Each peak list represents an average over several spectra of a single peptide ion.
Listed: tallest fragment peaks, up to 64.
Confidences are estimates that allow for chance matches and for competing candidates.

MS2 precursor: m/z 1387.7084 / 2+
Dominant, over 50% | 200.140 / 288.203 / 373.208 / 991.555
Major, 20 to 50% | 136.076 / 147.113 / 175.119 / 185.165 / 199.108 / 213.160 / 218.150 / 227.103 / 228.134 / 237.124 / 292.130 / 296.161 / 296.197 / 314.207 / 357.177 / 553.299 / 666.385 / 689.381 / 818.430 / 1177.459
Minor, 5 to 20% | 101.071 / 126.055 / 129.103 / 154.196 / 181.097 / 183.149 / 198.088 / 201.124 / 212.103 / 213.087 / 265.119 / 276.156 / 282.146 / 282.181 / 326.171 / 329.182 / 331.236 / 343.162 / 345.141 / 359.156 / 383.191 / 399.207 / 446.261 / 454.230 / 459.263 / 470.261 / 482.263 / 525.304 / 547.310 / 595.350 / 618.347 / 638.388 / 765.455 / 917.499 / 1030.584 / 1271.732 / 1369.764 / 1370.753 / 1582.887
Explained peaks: y1 at 147.113, y2 at 218.150, y3 at 331.236, y4 at 446.261, y5 at 547.310, y6 at 618.347, y7 at 689.381, y8 at 818.430, y9 at 917.499, y10 at 1030.584, y12 at 1271.732, y15 at 1582.887, b2 at 213.160, b3 at 314.207, y1-H2O at 129.103, y2-H2O at 200.140, y2-NH3 at 201.124, b3-H2O at 296.197, b4-H2O at 459.263, a2 at 185.165, internal-VN[Deamidated]Q at 343.162, internal-QTD at 345.141, internal-N[Deamidated]QI at 357.177, internal-AATD at 359.156, internal-N[Deamidated]QIL at 470.261, internal-PVN[Deamidated]QI at 553.299, internal-PVN[Deamidated]QIL at 666.385, immonium Q at 101.071, immonium Y at 136.076
Peptide call: LVTYQTDAN[Deamidated]GQPVN[Deamidated]QILVEAATDIAK
Confidence: 0.99
Formula: C121H196N30O44
Theoretical neutral mass: 2773.4022 Da
Taxon: Escherichia coli
Stretches of unproven order: L1-V2, Y4-Q11, P12-N14, Q15-I16

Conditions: The sample analysed here came from Escherichia coli. The method of fragmentation was HCD.